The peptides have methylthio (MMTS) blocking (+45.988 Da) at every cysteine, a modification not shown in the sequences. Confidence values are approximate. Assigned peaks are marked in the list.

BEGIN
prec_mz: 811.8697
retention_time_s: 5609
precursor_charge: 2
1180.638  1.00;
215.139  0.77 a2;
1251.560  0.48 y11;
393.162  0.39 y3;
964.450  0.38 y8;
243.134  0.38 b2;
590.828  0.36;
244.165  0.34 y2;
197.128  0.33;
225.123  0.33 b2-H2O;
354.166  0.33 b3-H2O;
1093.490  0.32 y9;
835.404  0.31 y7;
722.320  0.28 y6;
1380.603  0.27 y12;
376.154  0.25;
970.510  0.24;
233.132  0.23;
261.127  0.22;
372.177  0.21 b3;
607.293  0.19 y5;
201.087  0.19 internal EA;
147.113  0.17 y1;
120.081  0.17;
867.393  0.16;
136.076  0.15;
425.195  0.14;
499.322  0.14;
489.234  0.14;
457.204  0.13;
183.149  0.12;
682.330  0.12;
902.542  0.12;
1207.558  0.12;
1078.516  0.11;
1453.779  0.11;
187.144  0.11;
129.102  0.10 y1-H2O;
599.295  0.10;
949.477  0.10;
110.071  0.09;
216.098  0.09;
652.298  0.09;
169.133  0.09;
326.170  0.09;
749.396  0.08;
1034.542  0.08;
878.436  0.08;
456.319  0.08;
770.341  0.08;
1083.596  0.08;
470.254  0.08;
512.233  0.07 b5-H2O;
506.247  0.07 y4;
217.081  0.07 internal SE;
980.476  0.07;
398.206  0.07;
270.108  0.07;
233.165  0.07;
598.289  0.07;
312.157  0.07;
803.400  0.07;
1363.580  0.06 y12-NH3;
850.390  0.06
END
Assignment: ELEASEELDTICPK (99%)
Formula: C67H111N15O27S2; Theoretical neutral mass: 1621.7215 Da; Matched intensity: 48%; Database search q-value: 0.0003; Residues the ladder does not order: E1-L2, A4-S5
Looks chimeric with: M[+15.9949]LDLYSQISSVPIGYNHPALAK, charge 3, m/z 811.76; its peaks: b2 261.127, b3 376.154, b4 489.234, y5 499.322, b5 652.298, b7 867.393, y9 970.510, b8 980.476, y10 1083.596, y14 1453.779

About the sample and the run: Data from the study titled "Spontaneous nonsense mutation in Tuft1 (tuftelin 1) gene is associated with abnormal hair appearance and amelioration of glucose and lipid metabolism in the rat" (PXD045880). Organism of origin: Rattus norvegicus. Sample conditions: strain: BXH6 recombinant inbred; material: liver; genotype: Tuft1 nonsense mutant. The peptides come from proteins digested with trypsin. Fragmentation by HCD; spectra measured on Orbitrap Exploris 480.